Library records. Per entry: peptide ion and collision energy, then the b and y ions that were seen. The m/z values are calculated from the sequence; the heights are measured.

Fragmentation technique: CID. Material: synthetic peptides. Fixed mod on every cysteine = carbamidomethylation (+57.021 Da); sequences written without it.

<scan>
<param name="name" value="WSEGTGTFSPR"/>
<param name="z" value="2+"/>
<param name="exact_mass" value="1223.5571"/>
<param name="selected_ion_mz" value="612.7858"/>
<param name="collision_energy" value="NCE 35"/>
<moz>175.119 272.172 274.119 359.204 403.161 460.183 476.230 506.272 519.746 561.230 607.320 664.341 719.299 765.389 822.410 866.368 951.453 953.400 1038.485</moz>
<I>1.4 24.6 21.7 50.7 11.6 7.2 8.7 34.8 2.9 10.1 15.9 81.2 2.9 26.1 76.8 8.7 100.0 10.1 27.5</I>
<label>"y1" "y2" "b2" "y3" "b3" "b4" "y9²⁺" "y4" "y10²⁺" "b5" "y5" "y6" "b7" "y7" "y8" "b8" "y9" "b9" "y10"</label>
</scan>

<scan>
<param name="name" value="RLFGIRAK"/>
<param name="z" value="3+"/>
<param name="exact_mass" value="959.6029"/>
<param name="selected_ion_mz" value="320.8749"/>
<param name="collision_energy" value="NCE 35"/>
<moz>147.113 218.150 244.171 270.192 272.682 346.216 372.237 374.251 402.758 407.756 417.261 474.282 487.335 544.357</moz>
<I>7.3 2.4 3.7 28.1 7.3 3.7 28.1 17.1 1.2 13.4 100.0 17.1 3.7 9.8</I>
<label>"y1" "y2" "y4²⁺" "b2" "y5²⁺" "y6²⁺" "b6²⁺" "y3" "y7²⁺" "b7²⁺" "b3" "b4" "y4" "y5"</label>
</scan>

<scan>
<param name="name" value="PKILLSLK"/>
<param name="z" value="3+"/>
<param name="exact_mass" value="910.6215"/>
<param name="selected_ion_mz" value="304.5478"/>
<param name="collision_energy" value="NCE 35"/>
<moz>130.602 147.113 174.118 226.155 226.665 230.660 260.197 283.207 287.202 326.723 339.239 347.229 383.265 407.792 452.323 460.313 565.407</moz>
<I>4.9 13.1 6.6 18.0 13.1 11.5 21.3 36.1 3.3 1.6 6.6 100.0 8.2 16.4 13.1 19.7 1.6</I>
<label>"y2²⁺" "y1" "y3²⁺" "b2" "b4²⁺" "y4²⁺" "y2" "b5²⁺" "y5²⁺" "b6²⁺" "b3" "y3" "b7²⁺" "y7²⁺" "b4" "y4" "b5"</label>
</scan>